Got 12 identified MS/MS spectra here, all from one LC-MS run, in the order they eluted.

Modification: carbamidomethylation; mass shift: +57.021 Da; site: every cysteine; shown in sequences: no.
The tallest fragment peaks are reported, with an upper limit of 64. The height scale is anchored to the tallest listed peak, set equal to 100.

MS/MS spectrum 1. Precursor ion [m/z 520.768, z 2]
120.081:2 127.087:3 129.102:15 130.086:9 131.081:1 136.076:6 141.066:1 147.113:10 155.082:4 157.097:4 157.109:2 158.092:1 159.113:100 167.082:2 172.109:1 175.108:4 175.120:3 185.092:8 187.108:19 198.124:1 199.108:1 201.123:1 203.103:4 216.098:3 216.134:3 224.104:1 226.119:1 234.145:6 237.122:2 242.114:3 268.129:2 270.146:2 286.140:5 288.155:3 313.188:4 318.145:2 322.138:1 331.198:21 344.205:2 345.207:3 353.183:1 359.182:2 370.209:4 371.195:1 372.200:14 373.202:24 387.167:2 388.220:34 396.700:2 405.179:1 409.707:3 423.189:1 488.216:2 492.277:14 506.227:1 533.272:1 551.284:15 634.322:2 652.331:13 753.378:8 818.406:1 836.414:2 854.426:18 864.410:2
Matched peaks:
y1 +K	147.113
y2 +S	234.145
y3 +P	331.198
y4 +G	388.220
y5 +Y	551.284
y6 +T	652.331
y7 +T	753.378
y8 +T	854.426
b2 +SV	187.108
b3 +T	288.155
y1-18	129.102
y1-17	130.086
y2-18	216.134
y3-18	313.188
y4-18	370.209
y5-18	533.272
y6-18	634.322
y8-18	836.414
b3-18	270.146
b4-18	371.195
a2	159.113
int GP-28	127.087
int GP	155.082
int PS-28	157.097
int PS-18	167.082
int TT-28	175.108
int PS	185.092
int VT	201.123
int TT	203.103
int GPS-18	224.104
int GPS	242.114
int YGP	318.145
int TYG	322.138
int YGPS	405.179
int TTYG	423.189
immonium Y	136.076
Sequence: SVTTTYGPSK (confidence 99%)
Chemical formula: C45H73N11O17; Bonds covered: 8 of 9; Residues whose order the peaks leave open: S1-V2

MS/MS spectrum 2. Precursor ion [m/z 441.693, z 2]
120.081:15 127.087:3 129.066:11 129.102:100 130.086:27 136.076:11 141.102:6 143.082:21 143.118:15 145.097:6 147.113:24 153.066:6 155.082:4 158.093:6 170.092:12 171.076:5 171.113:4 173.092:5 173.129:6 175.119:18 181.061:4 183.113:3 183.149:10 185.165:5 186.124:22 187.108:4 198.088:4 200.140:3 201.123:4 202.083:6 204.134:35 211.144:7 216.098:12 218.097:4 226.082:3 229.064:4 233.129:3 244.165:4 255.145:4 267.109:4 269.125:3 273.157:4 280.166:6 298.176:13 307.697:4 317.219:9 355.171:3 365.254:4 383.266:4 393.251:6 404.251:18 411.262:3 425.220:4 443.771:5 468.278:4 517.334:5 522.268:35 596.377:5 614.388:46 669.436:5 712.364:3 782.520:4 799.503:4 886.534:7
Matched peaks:
y1 +R	175.119
y3 +YS	425.220
y4 +P	522.268
y1-17	158.093
b2-17	229.064
a2	218.097
immonium Y	136.076
Sequence: NMDPYSR (confidence 90%)
Chemical formula: C36H55N11O13S; Bonds covered: 3 of 6; Residues whose order the peaks leave open: N1-D3, Y5-S6

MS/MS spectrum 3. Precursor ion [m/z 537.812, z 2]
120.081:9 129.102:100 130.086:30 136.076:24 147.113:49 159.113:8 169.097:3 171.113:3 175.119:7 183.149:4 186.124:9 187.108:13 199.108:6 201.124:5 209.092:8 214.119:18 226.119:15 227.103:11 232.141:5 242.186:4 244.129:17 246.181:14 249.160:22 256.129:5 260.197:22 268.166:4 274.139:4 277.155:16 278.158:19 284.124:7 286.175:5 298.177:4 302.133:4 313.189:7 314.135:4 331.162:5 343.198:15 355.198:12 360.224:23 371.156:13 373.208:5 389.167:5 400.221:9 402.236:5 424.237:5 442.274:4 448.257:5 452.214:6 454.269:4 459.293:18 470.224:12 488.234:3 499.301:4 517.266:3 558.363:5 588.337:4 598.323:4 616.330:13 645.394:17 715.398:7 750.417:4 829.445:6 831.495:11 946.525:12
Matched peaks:
y1 +K	147.113
y2 +V	246.181
y3 +N	360.224
y4 +V	459.293
y5 +V	558.363
y6 +S	645.394
y8 +SV	831.495
y9 +D	946.525
b2 +KD	244.129
b3 +S	331.162
b5 +VS	517.266
b6 +V	616.330
b7 +V	715.398
b8 +N	829.445
y1-18	129.102
y1-17	130.086
y3-17	343.198
b2-18	226.119
b2-17	227.103
b3-17	314.135
b6-18	598.323
a6	588.337
int SVS-18	256.129
int VSV-18	268.166
int SVS	274.139
int DSV-18	284.124
int VSV	286.175
int DSV	302.133
int VVN	313.189
int SVSV	373.208
int DSVS	389.167
int SVVN	400.221
Sequence: KDSVSVVNVK (confidence 99%)
Chemical formula: C46H83N13O16; Bonds covered: 9 of 9; Residues whose order the peaks leave open: none

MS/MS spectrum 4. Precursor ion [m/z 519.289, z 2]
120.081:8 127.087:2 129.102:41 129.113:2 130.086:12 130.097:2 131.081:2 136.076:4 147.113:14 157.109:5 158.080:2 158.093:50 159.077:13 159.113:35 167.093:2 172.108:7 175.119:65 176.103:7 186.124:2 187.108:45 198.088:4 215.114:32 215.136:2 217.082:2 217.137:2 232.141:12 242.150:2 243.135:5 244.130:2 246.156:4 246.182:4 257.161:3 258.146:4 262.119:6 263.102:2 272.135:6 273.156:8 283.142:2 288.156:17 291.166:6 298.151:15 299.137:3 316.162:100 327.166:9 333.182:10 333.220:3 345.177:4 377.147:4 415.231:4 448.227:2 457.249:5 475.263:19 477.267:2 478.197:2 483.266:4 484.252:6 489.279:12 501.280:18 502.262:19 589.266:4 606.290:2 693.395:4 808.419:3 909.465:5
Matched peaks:
y1 +K	147.113
y2 +V	246.182
y6	693.395
y7 +D	808.419
y8 +T	909.465
b3 +KTD	345.177
b5 +FN	606.290
y1-18	129.102
y1-17	130.086
b3-18	327.166
b5-17	589.266
immonium F	120.081
Sequence: KTDFNVSVK (confidence 90%)
Chemical formula: C46H76N12O15; Bonds covered: 6 of 8; Residues whose order the peaks leave open: F4-N5, V6-S7

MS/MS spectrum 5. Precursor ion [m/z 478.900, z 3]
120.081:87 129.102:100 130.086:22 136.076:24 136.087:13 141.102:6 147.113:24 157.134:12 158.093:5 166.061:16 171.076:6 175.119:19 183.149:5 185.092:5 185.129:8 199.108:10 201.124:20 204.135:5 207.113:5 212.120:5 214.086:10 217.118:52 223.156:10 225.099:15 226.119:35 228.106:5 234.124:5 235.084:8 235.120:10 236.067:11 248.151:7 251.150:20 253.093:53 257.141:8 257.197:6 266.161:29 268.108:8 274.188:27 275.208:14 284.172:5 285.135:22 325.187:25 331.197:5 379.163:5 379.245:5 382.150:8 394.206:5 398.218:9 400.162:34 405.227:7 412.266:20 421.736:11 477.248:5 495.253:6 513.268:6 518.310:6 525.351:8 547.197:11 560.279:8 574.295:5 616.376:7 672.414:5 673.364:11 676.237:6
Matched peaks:
y1 +K	147.113
y2 +K	275.208
y3 +H	412.266
y4 +L	525.351
y5 +F	672.414
b2 +DH	253.093
b3 +F	400.162
b4 +M[Oxidation]	547.197
b5 +E	676.237
y1-18	129.102
y1-17	130.086
y2-18	257.197
b2-18	235.084
b3-18	382.150
a2	225.099
int LHK	379.245
int FLH	398.218
immonium F	120.081
Sequence: DHFM[Oxidation]ESFLHKK (confidence 99%)
Chemical formula: C65H95N17O18S; Bonds covered: 9 of 10; Residues whose order the peaks leave open: D1-H2

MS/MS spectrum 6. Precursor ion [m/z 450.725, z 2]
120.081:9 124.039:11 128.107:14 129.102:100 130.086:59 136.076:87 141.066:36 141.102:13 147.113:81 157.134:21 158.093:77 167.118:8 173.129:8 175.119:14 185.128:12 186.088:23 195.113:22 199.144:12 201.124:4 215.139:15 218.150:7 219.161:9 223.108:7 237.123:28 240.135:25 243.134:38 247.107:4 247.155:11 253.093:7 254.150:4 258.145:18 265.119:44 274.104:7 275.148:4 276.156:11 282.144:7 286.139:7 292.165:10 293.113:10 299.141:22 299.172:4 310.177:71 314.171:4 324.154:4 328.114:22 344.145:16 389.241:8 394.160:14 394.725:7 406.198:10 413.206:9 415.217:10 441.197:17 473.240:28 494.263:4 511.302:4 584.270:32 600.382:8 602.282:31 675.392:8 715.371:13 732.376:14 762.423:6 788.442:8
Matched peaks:
y1 +K	147.113
y2 +Y	310.177
y3 +Y	473.240
y4 +E	602.282
y5 +L	715.371
b2 +NA	186.088
b3 +L	299.172
y1-18	129.102
y1-17	130.086
y2-18	292.165
y4-18	584.270
b3-17	282.144
a2	158.093
int AL-28	157.134
int AL	185.128
int LE-28	215.139
int LE	243.134
int EY-28	265.119
int EY	293.113
int ALE	314.171
int LEY	406.198
immonium Y	136.076
Sequence: NALEYYK (confidence 99%)
Chemical formula: C42H61N9O13; Bonds covered: 5 of 6; Residues whose order the peaks leave open: N1-A2

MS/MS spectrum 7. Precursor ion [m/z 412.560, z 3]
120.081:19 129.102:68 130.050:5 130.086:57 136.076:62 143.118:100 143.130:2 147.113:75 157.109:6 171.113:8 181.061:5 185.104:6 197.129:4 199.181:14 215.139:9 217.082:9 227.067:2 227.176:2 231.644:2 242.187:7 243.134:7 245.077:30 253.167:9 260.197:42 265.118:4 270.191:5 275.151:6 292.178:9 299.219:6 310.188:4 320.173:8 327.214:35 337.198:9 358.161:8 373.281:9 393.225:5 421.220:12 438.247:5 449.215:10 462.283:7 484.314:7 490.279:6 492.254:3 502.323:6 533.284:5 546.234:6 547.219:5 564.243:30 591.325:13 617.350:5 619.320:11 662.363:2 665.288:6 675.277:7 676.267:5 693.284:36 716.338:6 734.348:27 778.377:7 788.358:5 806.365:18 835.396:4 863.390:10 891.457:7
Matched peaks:
y1 +K	147.113
y2 +I	260.197
y3 +I	373.281
y4 +E	502.323
y5 +D	617.350
y8^2 +RYE	533.284
b2 +GI	171.113
b3 +R	327.214
b4 +Y	490.279
b5 +E	619.320
b6 +D	734.348
b7 +E	863.390
y1-18	129.102
y1-17	130.086
y2-18	242.187
y4-18	484.314
b3-17	310.188
b6-18	716.338
a2	143.118
a3	299.219
a4	462.283
a5	591.325
a7	835.396
int II-28	199.181
int EI-28	215.139
int ED-28	217.082
int ED-18	227.067
int II	227.176
int EI	243.134
int ED	245.077
int IR	270.191
int RY-28	292.178
int RY	320.173
int DEI	358.161
int RYE	449.215
int RYED	564.243
immonium Y	136.076
Sequence: GIRYEDEIIK (confidence 99%)
Chemical formula: C55H90N14O18; Bonds covered: 8 of 9; Residues whose order the peaks leave open: G1-I2

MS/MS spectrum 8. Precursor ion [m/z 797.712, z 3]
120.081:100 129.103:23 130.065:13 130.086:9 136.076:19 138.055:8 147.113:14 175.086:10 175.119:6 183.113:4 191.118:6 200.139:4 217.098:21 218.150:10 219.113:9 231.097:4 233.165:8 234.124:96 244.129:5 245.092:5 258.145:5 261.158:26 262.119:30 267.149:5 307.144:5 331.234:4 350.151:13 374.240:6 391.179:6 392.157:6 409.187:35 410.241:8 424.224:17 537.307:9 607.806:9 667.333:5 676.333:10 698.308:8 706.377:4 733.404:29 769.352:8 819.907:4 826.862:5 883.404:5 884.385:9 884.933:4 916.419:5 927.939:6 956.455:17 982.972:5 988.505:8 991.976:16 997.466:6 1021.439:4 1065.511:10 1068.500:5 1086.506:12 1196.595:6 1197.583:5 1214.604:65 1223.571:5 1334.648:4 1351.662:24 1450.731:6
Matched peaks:
y1 +K	147.113
y2 +A	218.150
y3 +L	331.234
y8	988.505
y10 +PE	1214.604
y10^2	607.806
y11 +H	1351.662
y11^2	676.333
y12 +V	1450.731
y14^2 +ST	819.907
y16^2 +SE	927.939
y17^2 +G	956.455
y18^2 +A	991.976
y19^2 +F	1065.511
b2 +NF	262.119
b3 +F	409.187
y1-18	129.103
y1-17	130.086
y2-18	200.139
y10-18	1196.595
y10-17	1197.583
y11-18^2	667.333
y18-18^2	982.972
b2-17	245.092
b3-18	391.179
b3-17	392.157
a2	234.124
int FA-28	191.118
int FA	219.113
immonium F	120.081
Sequence: NFFAGSESTVHPENREEELAK (confidence 99%)
Chemical formula: C103H155N29O37; Bonds covered: 12 of 20; Residues whose order the peaks leave open: N1-F2, S6-E7, S8-T9, P12-E13, N14-E18

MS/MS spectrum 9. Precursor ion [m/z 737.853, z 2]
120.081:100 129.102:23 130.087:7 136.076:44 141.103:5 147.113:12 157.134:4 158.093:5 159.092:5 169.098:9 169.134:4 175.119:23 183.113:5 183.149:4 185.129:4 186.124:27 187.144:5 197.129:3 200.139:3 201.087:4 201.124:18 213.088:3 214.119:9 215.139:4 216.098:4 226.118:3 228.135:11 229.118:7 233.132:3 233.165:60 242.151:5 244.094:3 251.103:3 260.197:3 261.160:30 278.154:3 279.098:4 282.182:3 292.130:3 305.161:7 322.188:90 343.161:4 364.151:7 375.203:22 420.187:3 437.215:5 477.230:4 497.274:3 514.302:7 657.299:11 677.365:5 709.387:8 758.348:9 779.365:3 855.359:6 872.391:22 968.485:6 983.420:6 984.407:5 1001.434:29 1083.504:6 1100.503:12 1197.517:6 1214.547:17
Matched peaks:
y1 +R	175.119
y2 +F	322.188
y3 +D	437.215
y5 +GY	657.299
y6 +T	758.348
y7 +N	872.391
y8 +E	1001.434
y9 +V	1100.503
y10 +N	1214.547
b2 +FL	261.160
b3 +N	375.203
y1-17	158.093
y2-17	305.161
y3-17	420.187
y7-17	855.359
y8-18	983.420
y8-17	984.407
y10-17	1197.517
a2	233.165
int NV-28	186.124
int LN-28	200.139
int VE-28	201.124
int NV	214.119
int NT	216.098
int LN	228.135
int VE	229.118
int EN	244.094
int YD-28	251.103
int YD	279.098
int NVE	343.161
immonium F	120.081
immonium Y	136.076
Sequence: FLNVENTGYDFR (confidence 99%)
Chemical formula: C67H95N17O21; Bonds covered: 9 of 11; Residues whose order the peaks leave open: F1-L2, G8-Y9

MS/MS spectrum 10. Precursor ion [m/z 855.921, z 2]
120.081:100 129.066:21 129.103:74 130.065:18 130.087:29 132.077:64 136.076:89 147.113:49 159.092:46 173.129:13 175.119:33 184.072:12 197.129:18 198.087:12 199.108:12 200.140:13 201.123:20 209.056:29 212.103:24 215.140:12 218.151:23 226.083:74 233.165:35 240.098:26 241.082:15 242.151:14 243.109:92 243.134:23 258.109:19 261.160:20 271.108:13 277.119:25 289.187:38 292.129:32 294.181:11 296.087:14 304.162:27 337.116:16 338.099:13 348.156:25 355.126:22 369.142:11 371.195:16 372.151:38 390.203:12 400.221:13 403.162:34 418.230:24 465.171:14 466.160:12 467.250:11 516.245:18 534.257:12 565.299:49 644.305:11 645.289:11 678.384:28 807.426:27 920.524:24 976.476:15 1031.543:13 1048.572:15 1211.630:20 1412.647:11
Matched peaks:
y1 +K	147.113
y2 +A	218.151
y3 +A	289.187
y4 +E	418.230
y5 +F	565.299
y6 +I	678.384
y7 +E	807.426
y9 +QL	1048.572
y10 +Y	1211.630
b2 +NQ	243.109
b3 +E	372.151
y1-18	129.103
y1-17	130.087
y2-18	200.140
y2-17	201.123
y4-18	400.221
y9-17	1031.543
b2-17	226.083
b3-17	355.126
int LE-28	215.140
int IF-28	233.165
int QE-18	240.098
int QL	242.151
int LE	243.134
int QE	258.109
int IF	261.160
int FE	277.119
int QY	292.129
int FEA	348.156
int QLE	371.195
int EIF	390.203
int YQLE	534.257
immonium F	120.081
immonium Y	136.076
Sequence: NQEQYQLEIFEAAK (confidence 99%)
Chemical formula: C76H115N19O26; Bonds covered: 11 of 13; Residues whose order the peaks leave open: N1-Q2, Q6-L7

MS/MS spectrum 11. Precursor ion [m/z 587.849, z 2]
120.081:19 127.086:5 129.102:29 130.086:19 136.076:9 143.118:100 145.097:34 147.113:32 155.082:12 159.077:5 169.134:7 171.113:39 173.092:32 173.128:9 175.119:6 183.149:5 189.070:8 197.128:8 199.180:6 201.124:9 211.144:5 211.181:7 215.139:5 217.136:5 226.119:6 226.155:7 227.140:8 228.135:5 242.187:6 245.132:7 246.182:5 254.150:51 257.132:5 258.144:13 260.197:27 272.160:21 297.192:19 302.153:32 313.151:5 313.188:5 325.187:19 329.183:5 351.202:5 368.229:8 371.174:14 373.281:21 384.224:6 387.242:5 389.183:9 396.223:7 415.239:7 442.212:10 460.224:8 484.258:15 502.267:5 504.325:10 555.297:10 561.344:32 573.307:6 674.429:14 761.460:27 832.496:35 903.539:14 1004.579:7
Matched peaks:
y1 +K	147.113
y2 +L	260.197
y3 +L	373.281
y4 +M	504.325
y5 +G	561.344
y6 +I	674.429
y7 +S	761.460
y8 +A	832.496
y9 +A	903.539
y10 +T	1004.579
b2 +GL	171.113
b3 +T	272.160
y1-18	129.102
y1-17	130.086
y2-18	242.187
b3-18	254.150
b4-18	325.187
b5-18	396.223
a2	143.118
int TA-28	145.097
int TA-18	155.082
int AS	159.077
int TA	173.092
int SI-28	173.128
int GM	189.070
int LT-18	197.128
int SI	201.124
int LT	215.139
int ML-28	217.136
int ML	245.132
int SIG	258.144
int IGM	302.153
int ASIG	329.183
int SIGM	389.183
int IGML	415.239
Sequence: GLTAASIGMLLK (confidence 99%)
Chemical formula: C52H95N13O15S; Bonds covered: 10 of 11; Residues whose order the peaks leave open: G1-L2

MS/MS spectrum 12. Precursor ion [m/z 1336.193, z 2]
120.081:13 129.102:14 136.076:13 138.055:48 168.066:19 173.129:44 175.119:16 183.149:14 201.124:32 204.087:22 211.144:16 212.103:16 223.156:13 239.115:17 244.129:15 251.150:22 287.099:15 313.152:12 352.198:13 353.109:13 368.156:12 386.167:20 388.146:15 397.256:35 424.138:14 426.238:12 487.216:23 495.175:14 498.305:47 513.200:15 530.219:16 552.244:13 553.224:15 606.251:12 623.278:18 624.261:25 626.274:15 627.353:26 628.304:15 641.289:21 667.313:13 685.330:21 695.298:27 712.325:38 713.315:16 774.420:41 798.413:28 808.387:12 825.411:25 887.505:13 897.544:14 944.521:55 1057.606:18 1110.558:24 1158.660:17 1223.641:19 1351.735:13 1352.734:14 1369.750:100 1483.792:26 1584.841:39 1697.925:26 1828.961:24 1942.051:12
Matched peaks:
y3 +HIK	397.256
y4 +T	498.305
y5 +E	627.353
y6 +F	774.420
y7 +L	887.505
y8 +G	944.521
y9 +L	1057.606
y10 +T	1158.660
y12 +PN	1369.750
y13 +N	1483.792
y14 +T	1584.841
y15 +L	1697.925
y16 +M	1828.961
y17 +L	1942.051
b2 +TV	201.124
b5 +GND	487.216
y1-18	129.102
y12-18	1351.735
y12-17	1352.734
b7-18	641.289
b8-18	712.325
b8-17	713.315
b9-18	825.411
a2	173.129
int NP	212.103
int HI-28	223.156
int TH	239.115
int TAA	244.129
int HI	251.150
int GND	287.099
int TNP	313.152
int THI	352.198
int ETH	368.156
int VGND	386.167
int GNDT	388.146
int LTNP	426.238
immonium F	120.081
Sequence: TVGNDTAALMLTNPNTLGLFETHIK (confidence 99%)
Chemical formula: C117H191N31O38S; Bonds covered: 16 of 24; Residues whose order the peaks leave open: T1-V2, G3-D5, T6-A8, P14-N15, H23-K25

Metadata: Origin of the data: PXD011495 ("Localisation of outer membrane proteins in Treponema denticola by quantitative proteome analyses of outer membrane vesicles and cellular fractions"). The sample derives from Treponema denticola ATCC 35405. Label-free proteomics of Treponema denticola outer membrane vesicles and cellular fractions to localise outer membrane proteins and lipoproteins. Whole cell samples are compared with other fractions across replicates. The sample: strain: ATCC 35405. Proteolytic enzyme: trypsin. The peptide ions were fragmented by HCD; the mass spectrometer was Q Exactive.